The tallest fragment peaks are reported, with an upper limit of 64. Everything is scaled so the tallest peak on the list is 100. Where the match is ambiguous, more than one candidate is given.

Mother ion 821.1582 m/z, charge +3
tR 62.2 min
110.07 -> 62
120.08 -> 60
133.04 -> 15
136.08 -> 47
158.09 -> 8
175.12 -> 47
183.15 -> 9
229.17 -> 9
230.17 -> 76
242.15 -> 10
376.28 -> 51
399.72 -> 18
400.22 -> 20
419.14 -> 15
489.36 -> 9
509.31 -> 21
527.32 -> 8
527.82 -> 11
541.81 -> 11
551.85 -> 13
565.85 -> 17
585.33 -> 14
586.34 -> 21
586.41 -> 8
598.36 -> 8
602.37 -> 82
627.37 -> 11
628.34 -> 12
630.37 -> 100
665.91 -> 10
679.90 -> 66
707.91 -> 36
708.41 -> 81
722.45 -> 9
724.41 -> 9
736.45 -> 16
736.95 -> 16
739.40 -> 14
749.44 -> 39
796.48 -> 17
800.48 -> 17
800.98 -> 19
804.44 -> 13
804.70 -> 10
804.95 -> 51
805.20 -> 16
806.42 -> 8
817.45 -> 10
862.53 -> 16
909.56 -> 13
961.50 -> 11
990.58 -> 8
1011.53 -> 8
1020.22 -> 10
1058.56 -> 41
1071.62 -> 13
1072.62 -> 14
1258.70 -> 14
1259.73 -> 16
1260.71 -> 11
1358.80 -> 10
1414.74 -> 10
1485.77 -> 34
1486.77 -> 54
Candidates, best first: {"(+229.16)-K(+229.16)SQASGIEVIQLFPEK(+229.16)": "99%"}
Elemental formula: C104[13C]12H192N23[15N]3O31
Calculated monoisotopic mass: 2460.4560 Da
Intensity explained: 41%
Bond coverage: 9 of 15
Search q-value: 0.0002
Observed mass: 2460.453 Da
Matched peaks: 120.08 = imm(F) | 230.17 = cleaved tag | 376.28 = y1 | 509.31 = b6 2+ | 565.85 = b7 2+ | 602.37 = y3 | 630.37 = b8 2+ | 679.90 = b9 2+ | 736.45 = b10 2+ | 736.95 = b10 2+ M+1 | 749.44 = y4 | 800.48 = b11 2+ | 800.98 = b11 2+ M+1 | 862.53 = y5 | 990.58 = y6 | 1259.73 = b8 | 1358.80 = b9

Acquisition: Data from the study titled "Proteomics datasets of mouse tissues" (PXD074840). In terms of species, the sample is from Mus musculus. The sample: strain: C57BL/6N; sex: male and female mixed in TMT set. Enzymatic digestion was performed using trypsin. Instrument: Orbitrap Exploris 240 (fragmentation by HCD).